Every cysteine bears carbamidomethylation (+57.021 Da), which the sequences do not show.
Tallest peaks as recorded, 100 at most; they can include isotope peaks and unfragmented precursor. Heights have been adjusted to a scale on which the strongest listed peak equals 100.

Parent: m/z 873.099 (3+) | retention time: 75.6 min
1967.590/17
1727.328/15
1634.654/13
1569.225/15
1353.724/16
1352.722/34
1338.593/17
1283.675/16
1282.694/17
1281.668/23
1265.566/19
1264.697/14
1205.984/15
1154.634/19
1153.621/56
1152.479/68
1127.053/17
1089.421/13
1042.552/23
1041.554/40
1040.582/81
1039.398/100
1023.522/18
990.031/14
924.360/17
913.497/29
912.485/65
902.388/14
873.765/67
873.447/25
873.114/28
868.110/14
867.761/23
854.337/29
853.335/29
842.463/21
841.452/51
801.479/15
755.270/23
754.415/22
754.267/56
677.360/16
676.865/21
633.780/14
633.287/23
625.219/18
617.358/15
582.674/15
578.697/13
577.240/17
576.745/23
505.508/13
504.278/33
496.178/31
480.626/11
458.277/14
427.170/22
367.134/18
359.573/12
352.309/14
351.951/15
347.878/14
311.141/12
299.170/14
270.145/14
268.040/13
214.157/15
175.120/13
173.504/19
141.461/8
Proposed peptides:
* [+27.9949]-SNHEEEVADLLAQIQASHITVER	moderate
* S[+27.9949]NHEEEVADLLAQIQASHITVER	very low
Annotated peaks, assuming the first:
175.120: y1+
367.134: b3+
427.170: b7++
496.178: b4+
504.278: y4+
576.745: b10++
617.358: y5+
625.219: b5+
633.287: b11++
676.865: y12++
677.360: y12++ iso1
754.267: b6+
754.415: y6+
755.270: b6+ iso1
841.452: y7+
853.335: b7+
854.337: b7+ iso1
912.485: y8+
913.497: y8+ iso1
924.360: b8+
1023.522: y9-NH3+
1039.398: b9+
1152.479: b10+
1153.621: y10+
1154.634: y10+ iso1
1265.566: b11+
1281.668: y11+
1352.722: y12+
1353.724: y12+ iso1

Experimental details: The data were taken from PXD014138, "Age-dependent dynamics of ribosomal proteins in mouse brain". Origin (species): Mus musculus. Sample details: strain: CD-1 IGS. Proteolytic enzyme: trypsin. Instrument = Orbitrap Fusion.